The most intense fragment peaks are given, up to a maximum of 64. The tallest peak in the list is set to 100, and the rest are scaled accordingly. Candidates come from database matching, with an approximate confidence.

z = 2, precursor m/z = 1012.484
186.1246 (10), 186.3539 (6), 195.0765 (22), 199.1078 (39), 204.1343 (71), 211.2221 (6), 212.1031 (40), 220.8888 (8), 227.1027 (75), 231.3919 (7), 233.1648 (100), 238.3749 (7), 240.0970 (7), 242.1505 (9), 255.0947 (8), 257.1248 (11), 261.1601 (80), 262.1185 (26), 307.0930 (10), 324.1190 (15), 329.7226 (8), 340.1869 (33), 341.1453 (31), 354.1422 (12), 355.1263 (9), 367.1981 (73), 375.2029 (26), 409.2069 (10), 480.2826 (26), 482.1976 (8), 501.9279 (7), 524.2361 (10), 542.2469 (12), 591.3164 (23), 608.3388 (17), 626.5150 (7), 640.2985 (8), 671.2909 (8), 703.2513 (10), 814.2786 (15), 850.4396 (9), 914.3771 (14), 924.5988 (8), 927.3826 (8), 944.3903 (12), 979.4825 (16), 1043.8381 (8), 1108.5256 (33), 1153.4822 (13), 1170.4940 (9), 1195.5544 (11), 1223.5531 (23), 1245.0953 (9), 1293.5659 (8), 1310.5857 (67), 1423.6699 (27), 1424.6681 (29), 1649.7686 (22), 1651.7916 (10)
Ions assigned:
186.12: y2-H2O
199.11: int PE-CO
204.13: y2
212.10: int NP
227.10: int PE
233.16: a2
242.15: int QL
257.12: int QQ
261.16: b2
262.12: int FN
340.19: int PEL
341.15: int NPE
367.20: y3
375.20: b3
480.28: y4
542.25: int PELSD
591.32: y5-NH3
608.34: y5
671.29: int PELSDE
850.44: y7
979.48: y8
1108.53: y9
1223.55: y10
1293.57: y11-NH3
1310.59: y11
1423.67: y12
1424.67: y12 isotope
1649.77: y14
Best hit: LFNPELSDEENQQLYGK (99%)
Formula: C89H134N22O32
Calculated mass: 2022.9535 Da
Matched intensity: 76%
Bonds covered: 12 of 16
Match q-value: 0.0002
From protein: 6-carboxy-5,6,7,8-tetrahydropterin synthase (CT0782, Q8KEA7)
Protein's organism: Chlorobaculum tepidum
Observed mass: 2022.953 Da
Residues whose order the peaks leave open: L1-F2, P4-E5, N11-Q12, G16-K17

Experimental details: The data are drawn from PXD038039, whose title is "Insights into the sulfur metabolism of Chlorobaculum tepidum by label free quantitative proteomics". Taxonomy: Chlorobaculum tepidum TLS. Conditions of this sample: material: extracellular sulfur globules; time: 40 hours post incubation. The proteins had been digested by trypsin. Fragmentation was carried out by HCD.